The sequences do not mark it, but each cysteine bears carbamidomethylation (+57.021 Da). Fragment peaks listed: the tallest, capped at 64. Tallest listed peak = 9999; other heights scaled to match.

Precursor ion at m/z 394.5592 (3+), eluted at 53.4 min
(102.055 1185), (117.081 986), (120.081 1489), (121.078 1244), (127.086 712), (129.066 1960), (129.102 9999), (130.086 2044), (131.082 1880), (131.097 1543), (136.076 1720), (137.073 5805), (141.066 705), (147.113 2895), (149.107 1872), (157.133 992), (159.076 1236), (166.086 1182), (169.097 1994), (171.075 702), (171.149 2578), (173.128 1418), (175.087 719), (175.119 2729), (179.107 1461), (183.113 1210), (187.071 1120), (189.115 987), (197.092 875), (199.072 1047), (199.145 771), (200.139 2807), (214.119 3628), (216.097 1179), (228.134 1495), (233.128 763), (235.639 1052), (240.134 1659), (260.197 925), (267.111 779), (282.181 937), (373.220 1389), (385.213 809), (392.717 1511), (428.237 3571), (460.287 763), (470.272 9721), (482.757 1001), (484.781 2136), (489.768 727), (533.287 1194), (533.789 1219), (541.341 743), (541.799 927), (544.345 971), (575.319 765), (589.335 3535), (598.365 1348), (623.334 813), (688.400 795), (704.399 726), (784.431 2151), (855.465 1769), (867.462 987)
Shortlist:
1. VNLAGEKPPTR [99%]
Elemental formula: C51H88N16O16 | Precursor error: -0.5 ppm | Cleavages seen: 8 of 10 | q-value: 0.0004 | Measured neutral mass: 1180.656 Da
Annotated peaks: E immonium at 102.055 | y1 at 175.119 | b2-NH3 at 197.092 | b2 at 214.119 | y4 2+ at 235.639 | y3 at 373.220 | y7 2+ at 392.717 | y8 2+ at 428.237 | y4 at 470.272 | y9 2+ at 484.781 | y10-NH3 2+ at 533.287 | y10-NH3 2+ isotope at 533.789 | y10 2+ at 541.799 | y5 at 598.365 | y7 at 784.431 | y8 at 855.465

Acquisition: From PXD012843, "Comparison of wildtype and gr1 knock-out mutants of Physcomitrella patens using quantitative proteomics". Species: Physcomitrium patens. Experimental condition: material: protonema; treatment: low light; mixed genotypes: wild type background (plastid roGFP2 sensor line) and gr1 knockout. For digestion, trypsin was used. Data were collected with HCD fragmentation on Q Exactive.